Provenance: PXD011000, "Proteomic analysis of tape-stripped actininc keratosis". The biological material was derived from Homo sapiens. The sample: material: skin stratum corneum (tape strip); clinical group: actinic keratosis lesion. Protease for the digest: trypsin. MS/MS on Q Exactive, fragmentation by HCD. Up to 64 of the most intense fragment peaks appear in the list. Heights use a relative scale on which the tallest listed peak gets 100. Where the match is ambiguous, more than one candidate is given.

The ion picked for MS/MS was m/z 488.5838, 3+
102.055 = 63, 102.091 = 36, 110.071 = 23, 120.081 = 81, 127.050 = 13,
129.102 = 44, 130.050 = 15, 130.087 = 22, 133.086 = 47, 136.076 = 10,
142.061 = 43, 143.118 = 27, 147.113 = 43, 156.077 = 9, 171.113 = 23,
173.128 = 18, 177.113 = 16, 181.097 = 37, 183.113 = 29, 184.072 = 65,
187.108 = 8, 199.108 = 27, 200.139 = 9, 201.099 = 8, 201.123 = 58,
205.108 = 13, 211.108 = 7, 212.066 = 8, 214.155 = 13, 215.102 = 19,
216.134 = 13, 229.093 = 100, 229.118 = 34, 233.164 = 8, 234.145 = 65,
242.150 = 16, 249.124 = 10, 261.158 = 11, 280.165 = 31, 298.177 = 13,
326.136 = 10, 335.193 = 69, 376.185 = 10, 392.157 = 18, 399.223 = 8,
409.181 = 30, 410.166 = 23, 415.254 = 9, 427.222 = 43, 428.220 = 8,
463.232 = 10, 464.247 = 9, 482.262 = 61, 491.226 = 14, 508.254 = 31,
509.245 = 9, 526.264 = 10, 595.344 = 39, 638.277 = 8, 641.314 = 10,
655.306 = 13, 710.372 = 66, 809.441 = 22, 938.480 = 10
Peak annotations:
ion	m/z
b2	229.09
imm. F	120.08
y3	335.19
y6	710.37
y2	234.15
imm. E	102.06
y4	482.26
TV internal	201.12
y1-H2O	129.10
y1	147.11
PTVE internal	427.22
y5	595.34
PT-H2O internal	181.10
VE internal	229.12
b5-H2O	508.25
b4-H2O	409.18
TV-H2O internal	183.11
PT internal	199.11
b4-NH3	410.17
PT-CO internal	171.11
y1-NH3	130.09
y7	809.44
VD internal	215.10
TV-CO internal	173.13
b6	655.31
y2-H2O	216.13
y5++	298.18
LF internal	261.16
PTVEVD internal	641.31
DLF internal	376.19
y8	938.48
FT internal	249.12
b5	526.26
y4-H2O	464.25
a2	201.10
LF-CO internal	233.16
b2-NH3	212.07
VD-CO internal	187.11
b6-NH3	638.28
VE-H2O internal	211.11
Ranking:
1. (+57.02)-GNPTVEVDLFTSK - low
Precursor neutral mass: 1462.730 Da